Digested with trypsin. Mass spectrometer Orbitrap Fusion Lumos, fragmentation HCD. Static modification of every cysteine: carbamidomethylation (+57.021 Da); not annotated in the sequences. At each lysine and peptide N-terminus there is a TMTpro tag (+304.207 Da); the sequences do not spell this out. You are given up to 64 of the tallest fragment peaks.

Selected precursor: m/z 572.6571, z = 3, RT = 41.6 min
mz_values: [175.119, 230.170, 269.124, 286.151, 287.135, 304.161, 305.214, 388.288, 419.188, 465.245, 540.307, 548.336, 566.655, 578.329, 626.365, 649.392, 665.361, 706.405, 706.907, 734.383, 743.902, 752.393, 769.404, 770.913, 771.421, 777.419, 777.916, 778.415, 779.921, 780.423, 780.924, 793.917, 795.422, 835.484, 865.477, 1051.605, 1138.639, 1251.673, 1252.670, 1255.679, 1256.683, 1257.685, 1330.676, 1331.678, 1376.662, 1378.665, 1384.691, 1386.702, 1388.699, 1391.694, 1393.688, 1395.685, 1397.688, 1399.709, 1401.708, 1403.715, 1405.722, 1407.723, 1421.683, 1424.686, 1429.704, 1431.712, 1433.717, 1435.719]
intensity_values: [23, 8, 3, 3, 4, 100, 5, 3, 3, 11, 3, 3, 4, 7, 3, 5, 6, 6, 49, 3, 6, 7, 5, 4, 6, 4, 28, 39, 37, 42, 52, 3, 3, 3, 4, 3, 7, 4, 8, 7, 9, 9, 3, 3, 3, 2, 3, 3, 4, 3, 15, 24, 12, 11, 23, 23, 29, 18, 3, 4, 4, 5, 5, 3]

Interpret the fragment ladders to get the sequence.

The 3+ precursor at m/z 572.6571 corresponds to a neutral mass of 1714.949 Da.

The y series goes from the C-terminus, and its starting value is water plus a proton (19.018):
y1 175.119: +156.101 = R
y2 304.161: +129.042 = E
y3 419.188: +115.027 = D
y ion 1051.605: +632.417 = a stretch of undetermined residues
y ion 1138.639: +87.034 = S
Remaining mass between the last y ion and MH+: 577.32 = tentatively C(+57.02) + L/I, or S + W, after taking off the terminal +304.21, order unknown

b ladder from the N-terminus, baseline proton = 1.007:
b1 465.245: +464.238 = C(+57.02) with the terminal +304.21
b2 578.329: +113.084 = L/I
b3 665.361: +87.032 = S
b4 752.393: +87.032 = S
b5 865.477: +113.084 = L/I

Between the cleavages of b 865.477 and y 419.188, by the precursor mass: 432.30 = K(+304.21)

The sequence assigned to this spectrum is CLSSLKDER, and its computed mass is 1714.953 Da. Caveat: nothing in these steps tells L from I.

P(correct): 0.99
Interpreted peaks:
175.119 → y1+
286.151 → y2-H2O+
287.135 → y2-NH3+
304.161 → y2+
305.214 → whole tag
419.188 → y3+
465.245 → b1+
566.655 → precursor-H2O+++
578.329 → b2+
626.365 → y8++
649.392 → b6++
665.361 → b3+
706.907 → b7++
734.383 → b4-H2O+
752.393 → b4+
771.421 → b8++
865.477 → b5+
1051.605 → y6+
1138.639 → y7+